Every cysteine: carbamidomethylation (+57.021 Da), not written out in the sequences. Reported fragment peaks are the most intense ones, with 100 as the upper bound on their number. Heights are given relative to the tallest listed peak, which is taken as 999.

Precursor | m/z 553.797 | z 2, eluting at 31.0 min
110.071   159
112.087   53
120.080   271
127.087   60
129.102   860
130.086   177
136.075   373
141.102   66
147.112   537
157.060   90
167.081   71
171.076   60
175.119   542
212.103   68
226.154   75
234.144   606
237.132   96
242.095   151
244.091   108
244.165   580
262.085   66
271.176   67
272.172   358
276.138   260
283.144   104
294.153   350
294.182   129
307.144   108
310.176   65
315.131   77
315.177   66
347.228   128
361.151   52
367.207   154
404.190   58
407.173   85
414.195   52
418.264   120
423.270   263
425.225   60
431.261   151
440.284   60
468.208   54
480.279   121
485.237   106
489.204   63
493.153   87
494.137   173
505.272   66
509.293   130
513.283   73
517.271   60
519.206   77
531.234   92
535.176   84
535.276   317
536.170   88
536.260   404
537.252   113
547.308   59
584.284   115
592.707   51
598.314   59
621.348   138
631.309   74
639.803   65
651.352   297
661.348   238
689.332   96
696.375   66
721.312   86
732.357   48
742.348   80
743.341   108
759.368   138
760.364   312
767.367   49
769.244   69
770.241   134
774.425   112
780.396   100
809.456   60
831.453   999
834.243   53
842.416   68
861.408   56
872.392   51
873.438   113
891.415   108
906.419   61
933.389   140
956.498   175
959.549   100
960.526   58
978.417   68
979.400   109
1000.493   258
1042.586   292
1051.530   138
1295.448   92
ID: M[Oxidation]KGLNEAISK [almost certain, 99%]
Modified residues: oxidation on M1 | Formula: C46H83N13O16S | Calculated monoisotopic mass: 1105.5801 Da | Bond coverage: 9 of 9 | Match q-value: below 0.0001 | Precursor neutral mass: 1105.579 Da
Interpreted peaks:
mz,ion
129.10,y1-18
130.09,y1-17
147.11,y1
234.14,y2
276.14,b2
315.13,internal NEA
347.23,y3
414.20,internal GLNE
418.26,y4
480.28,y9^2
547.31,y5
661.35,y6
689.33,b6
742.35,b7-18
743.34,b7-17
760.36,b7
774.43,y7
831.45,y8
873.44,b8
959.55,y9

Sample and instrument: Conditions of this sample: organism: Cuerna striata; material: spermatostyles (pooled from several males); extract: SDS-PAGE gel slice, in-gel tryptic digest; fraction: gel slice 3. Digestion: trypsin. Analysis was carried out on Orbitrap Fusion Lumos.